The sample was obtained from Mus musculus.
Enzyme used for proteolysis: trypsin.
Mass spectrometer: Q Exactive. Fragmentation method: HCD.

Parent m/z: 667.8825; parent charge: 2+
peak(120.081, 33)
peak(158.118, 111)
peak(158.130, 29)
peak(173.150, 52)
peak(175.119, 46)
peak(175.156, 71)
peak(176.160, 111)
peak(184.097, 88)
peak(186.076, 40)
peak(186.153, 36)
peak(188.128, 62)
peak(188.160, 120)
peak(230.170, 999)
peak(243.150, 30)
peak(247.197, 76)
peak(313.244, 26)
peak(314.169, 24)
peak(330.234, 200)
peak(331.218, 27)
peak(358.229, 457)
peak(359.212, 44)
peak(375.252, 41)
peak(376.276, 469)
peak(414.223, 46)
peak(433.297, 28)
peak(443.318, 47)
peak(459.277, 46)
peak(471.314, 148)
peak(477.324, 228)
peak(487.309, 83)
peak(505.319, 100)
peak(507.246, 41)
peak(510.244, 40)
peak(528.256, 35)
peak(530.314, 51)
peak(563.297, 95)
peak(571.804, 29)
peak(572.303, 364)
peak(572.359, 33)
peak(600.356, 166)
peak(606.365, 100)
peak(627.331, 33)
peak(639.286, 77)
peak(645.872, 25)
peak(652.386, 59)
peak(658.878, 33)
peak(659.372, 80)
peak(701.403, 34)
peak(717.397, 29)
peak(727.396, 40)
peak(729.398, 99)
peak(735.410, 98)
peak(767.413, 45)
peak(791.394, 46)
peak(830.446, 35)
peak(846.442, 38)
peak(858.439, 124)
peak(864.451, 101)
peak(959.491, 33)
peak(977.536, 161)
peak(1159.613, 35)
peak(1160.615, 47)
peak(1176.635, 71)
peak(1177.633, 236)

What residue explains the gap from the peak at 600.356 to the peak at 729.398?
The distance between the peaks is 129.042, which fits the residue mass of glutamate (E), 129.043.

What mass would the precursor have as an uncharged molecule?
From (m/z − 1.00728) × 2 we get 1333.750 Da.

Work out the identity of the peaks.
{"376.28": "y1", "477.32": "y2", "606.37": "y3", "735.41": "y4", "864.45": "y5", "977.54": "y6", "358.23": "b1", "471.31": "b2", "600.36": "b3", "729.40": "b4", "858.44": "b5", "959.49": "b6", "717.40": "y4-H2O", "846.44": "y5-H2O", "330.23": "a1", "443.32": "a2", "572.36": "a3", "701.40": "a4", "830.45": "a5", "658.88": "p-H2O^2", "659.37": "p-NH3^2", "230.17": "whole tag"}

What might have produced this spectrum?
[TMT6plex]-QLEEETK[TMT6plex], 0.99

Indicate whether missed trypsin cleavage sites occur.
No.